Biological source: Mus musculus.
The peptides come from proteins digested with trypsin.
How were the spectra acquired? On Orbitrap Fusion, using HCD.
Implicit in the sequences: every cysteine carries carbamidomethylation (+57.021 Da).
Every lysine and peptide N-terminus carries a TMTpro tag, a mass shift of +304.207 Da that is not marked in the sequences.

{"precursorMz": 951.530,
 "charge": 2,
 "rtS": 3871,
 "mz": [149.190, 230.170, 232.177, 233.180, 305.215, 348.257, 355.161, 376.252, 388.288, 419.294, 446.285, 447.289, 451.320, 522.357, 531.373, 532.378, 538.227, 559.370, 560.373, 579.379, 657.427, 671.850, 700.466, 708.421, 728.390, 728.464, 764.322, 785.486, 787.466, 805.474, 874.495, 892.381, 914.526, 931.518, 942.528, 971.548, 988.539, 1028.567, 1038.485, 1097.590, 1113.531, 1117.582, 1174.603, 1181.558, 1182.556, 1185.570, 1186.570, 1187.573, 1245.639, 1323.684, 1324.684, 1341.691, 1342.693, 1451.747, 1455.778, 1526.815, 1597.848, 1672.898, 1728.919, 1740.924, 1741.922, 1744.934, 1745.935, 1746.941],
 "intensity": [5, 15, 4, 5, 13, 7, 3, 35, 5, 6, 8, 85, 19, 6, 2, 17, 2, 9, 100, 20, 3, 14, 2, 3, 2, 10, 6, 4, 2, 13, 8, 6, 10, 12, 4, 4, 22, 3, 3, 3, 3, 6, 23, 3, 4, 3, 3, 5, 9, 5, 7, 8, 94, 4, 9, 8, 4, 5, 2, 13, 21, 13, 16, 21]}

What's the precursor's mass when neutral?
Evaluating 2 × (m/z − 1.00728) gives 1901.045 Da.

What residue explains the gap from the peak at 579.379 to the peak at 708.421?
The step is 129.042; glutamate (E) has residue mass 129.043 and matches it.

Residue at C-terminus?
K, lysine.

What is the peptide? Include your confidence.
AALPAGEGGS[-18.0106]PEGAK
ID confidence: 90%
Other contenders: nothing close

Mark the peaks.
mz,ion
305.215,intact tag
348.257,a1
355.161,int(PAGE)
376.252,b1
419.294,a2
447.289,b2
451.320,y1
522.357,y2
532.378,a3
560.373,b3
579.379,y3
657.427,b4
671.850,y12++
700.466,a5
708.421,y4
728.390,y13++
728.464,b5
785.486,b6
787.466,y5-H2O
805.474,y5
874.495,y6
914.526,b7
931.518,y7
942.528,parent-H2O++
971.548,b8
988.539,y8
1028.567,b9
1097.590,b10
1117.582,y9
1174.603,y10
1245.639,y11
1323.684,b12
1324.684,y12-H2O
1342.693,y12
1451.747,b14
1455.778,y13
1526.815,y14

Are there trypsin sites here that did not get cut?
None were missed.

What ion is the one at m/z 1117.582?
That's y9 at m/z 1117.582, in other words the last 9 residues (EGGSPEGAK), charge 1+.

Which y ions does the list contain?
y1, y2, y3, y4, y5, y6, y7, y8, y9, y10, y11, y12, y13 and y14.

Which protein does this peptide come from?
Amphiphysin (Amph, Q7TQF7), residues 491 to 505 (other genes whose proteins hold it: 1).